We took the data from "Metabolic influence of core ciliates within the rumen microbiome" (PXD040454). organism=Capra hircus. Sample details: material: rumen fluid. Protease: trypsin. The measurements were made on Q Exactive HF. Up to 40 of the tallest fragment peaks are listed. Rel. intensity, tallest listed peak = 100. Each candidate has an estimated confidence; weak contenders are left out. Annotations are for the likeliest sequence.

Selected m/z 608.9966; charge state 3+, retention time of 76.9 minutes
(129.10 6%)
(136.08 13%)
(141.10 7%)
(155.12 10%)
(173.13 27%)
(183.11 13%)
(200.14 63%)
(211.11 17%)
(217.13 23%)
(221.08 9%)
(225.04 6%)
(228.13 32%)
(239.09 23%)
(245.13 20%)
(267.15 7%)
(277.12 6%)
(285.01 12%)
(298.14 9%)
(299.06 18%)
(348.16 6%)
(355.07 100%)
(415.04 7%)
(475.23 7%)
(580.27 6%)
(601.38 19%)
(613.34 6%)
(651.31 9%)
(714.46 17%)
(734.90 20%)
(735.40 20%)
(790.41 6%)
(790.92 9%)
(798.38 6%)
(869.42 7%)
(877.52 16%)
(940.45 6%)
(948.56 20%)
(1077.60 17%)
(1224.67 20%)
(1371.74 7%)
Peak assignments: 129.10 (y1-H2O), 136.08 (imm. Y), 200.14 (a2), 211.11 (b2-NH3), 217.13 (internal PF-CO), 228.13 (b2), 245.13 (internal PF), 277.12 (internal FE), 348.16 (internal FEA), 601.38 (y5), 714.46 (y6), 734.90 (y12 2+), 735.40 (y12 2+ isotope), 790.41 (y13-H2O 2+), 790.92 (y13-H2O 2+ isotope), 877.52 (y7), 948.56 (y8), 1077.60 (y9), 1224.67 (y10), 1371.74 (y11)
Best candidate: NLEPFFEAYLNALRK (almost certain, 99%)
Modifications: none | Elemental formula: C86H129N21O23 | Share of listed intensity explained: 55% | Backbone bonds with an ion: 9 of 14 | Source protein: Keratin 4 (KRT4, A0A452G800) | Residues: 199-213 | Observed mass: 1823.968 Da | Order taken from the database: N1-L2, N11-K15